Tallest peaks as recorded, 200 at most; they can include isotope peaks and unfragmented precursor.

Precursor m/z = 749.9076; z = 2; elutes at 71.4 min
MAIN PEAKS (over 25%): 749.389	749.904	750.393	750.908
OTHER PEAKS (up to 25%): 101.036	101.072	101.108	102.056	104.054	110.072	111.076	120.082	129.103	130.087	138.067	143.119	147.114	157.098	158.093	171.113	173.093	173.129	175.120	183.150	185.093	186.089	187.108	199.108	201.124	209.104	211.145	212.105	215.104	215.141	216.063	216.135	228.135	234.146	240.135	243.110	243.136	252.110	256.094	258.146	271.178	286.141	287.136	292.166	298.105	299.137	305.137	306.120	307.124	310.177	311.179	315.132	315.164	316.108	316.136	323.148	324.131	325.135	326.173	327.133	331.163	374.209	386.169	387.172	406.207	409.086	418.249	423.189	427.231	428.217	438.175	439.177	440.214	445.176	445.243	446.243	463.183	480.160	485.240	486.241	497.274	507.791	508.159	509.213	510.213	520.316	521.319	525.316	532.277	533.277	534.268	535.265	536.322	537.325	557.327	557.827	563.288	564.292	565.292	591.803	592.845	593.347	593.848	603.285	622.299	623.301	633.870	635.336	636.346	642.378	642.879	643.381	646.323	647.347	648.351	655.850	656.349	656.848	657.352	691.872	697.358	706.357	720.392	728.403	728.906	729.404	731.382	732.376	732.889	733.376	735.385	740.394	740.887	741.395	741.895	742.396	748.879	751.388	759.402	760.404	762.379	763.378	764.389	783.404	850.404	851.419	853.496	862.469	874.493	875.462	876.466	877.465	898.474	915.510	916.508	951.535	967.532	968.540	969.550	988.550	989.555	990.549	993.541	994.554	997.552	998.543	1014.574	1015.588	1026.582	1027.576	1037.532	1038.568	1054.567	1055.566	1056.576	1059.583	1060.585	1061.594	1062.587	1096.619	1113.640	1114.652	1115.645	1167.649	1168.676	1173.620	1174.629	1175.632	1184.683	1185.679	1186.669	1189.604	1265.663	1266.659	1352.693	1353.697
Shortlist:
* (+43.01)-GDVAVVRINSPNSK: 99%
Chemical formula: C62H107N21O22; Calculated mass: 1497.7900 Da; Precursor mass error: +7.1 ppm; Protein: Trifunctional enzyme subunit alpha, mitochondrial (HADHA, P40939); Measured neutral mass: 1497.801 Da
Fragment ions:
ion	m/z
y(1)+ +K	147.11
y(2)+ +S	234.15
y(4)+ +PN	445.24
y(5)+ +S	532.28
y(6)+ +N	646.32
y(7)+ +I	759.40
y(8)+ +R	915.51
y(9)+ +V	1014.57
y(9)++	507.79
y(10)+ +V	1113.64
y(10)++	557.33
y(11)+ +A	1184.68
y(11)++	592.85
y(12)++ +V	642.38
b(1)+ +(+43.01)-G	101.04
b(2)+ +D	216.06
b(3)+ +V	315.13
b(4)+ +A	386.17
b(5)+ +V	485.24
b(8)+ +VRI	853.50
b(9)+ +N	967.53
b(10)+ +S	1054.57
b(12)+ +PN	1265.66
b(13)+ +S	1352.69
y(1)-H2O+	129.10
y(1)-NH3+	130.09
y(2)-H2O+	216.14
y(3)-NH3+	331.16
y(4)-H2O+	427.23
y(4)-NH3+	428.22
y(8)-NH3+	898.47
y(9)-NH3+	997.55
y(10)-NH3+	1096.62
y(11)-NH3+	1167.65
y(12)-NH3++	633.87
b(8)-H2O++	418.25
b(10)-NH3+	1037.53
a(3)+	287.14
a(10)+	1026.58
parent-NH3++	741.40
parent++	749.90
internal VA-CO	143.12
internal SP-CO	157.10
internal VA	171.11
internal SP	185.09
internal DV-CO	187.11
internal PN	212.11
internal DV	215.10
internal IN	228.14
internal DVA	286.14
internal NSP	299.14
imm K	101.11
b(3)+ isotope	316.14
b(4)+ isotope	387.17
y(4)+ isotope	446.24
b(5)+ isotope	486.24
y(5)+ isotope	533.28
y(10)++ isotope	557.83
y(11)++ isotope	593.35
y(11)++ 2nd isotope	593.85
y(12)++ isotope	642.88
y(12)++ 2nd isotope	643.38
parent-NH3++ isotope	741.90
parent-NH3++ 2nd isotope	742.40
y(7)+ isotope	760.40
y(8)+ isotope	916.51
b(9)+ isotope	968.54
b(9)+ 2nd isotope	969.55
a(10)+ isotope	1027.58
b(10)+ isotope	1055.57
b(10)+ 2nd isotope	1056.58
y(10)+ isotope	1114.65
y(11)+ isotope	1185.68
b(12)+ isotope	1266.66
b(13)+ isotope	1353.70

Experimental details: Species of origin: Homo sapiens. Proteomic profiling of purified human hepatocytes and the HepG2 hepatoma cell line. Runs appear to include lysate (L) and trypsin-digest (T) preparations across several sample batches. Experimental condition: method: Q Exactive, LC-MS/MS. Digestion was done with trypsin. Peptide fragmentation: HCD.